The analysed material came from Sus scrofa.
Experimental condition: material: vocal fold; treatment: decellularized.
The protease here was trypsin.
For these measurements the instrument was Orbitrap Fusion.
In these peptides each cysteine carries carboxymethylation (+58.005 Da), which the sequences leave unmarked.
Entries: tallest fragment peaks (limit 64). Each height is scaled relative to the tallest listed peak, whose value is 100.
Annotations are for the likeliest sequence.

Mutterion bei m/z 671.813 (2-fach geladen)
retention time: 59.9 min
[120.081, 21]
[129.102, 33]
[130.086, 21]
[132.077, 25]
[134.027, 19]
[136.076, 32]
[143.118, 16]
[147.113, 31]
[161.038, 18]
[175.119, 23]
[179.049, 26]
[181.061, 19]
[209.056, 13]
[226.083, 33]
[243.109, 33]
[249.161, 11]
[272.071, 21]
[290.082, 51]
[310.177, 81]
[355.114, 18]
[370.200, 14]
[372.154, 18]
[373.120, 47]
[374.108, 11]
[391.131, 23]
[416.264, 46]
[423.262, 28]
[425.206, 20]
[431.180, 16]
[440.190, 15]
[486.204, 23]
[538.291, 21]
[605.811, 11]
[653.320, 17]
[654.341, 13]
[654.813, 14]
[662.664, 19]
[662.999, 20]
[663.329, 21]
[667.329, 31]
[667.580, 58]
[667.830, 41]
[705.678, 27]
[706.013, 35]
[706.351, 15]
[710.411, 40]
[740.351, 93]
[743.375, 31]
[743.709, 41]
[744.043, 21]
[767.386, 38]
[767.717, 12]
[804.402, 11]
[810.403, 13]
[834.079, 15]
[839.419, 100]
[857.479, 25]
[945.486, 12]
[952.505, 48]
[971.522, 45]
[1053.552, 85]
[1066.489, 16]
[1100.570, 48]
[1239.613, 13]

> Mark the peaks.
147.113 → y1
310.177 → y2
425.206 → y3
538.291 → y4
653.320 → y5
740.351 → y6
839.419 → y7
952.505 → y8
1053.552 → y9
290.082 → b2
391.131 → b3
129.102 → y1-H2O
130.086 → y1-NH3
272.071 → b2-H2O
373.120 → b3-H2O
374.108 → b3-NH3
486.204 → b4-H2O
134.027 → a1
431.180 → int(SDID)
136.076 → imm(Y)

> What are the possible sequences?
- CQTLVSDIDYK: very strong, 99%

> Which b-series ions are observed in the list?
b2 and b3.

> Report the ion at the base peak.
m/z 839.419 is y7: the last 7 residues (VSDIDYK), charge 1+.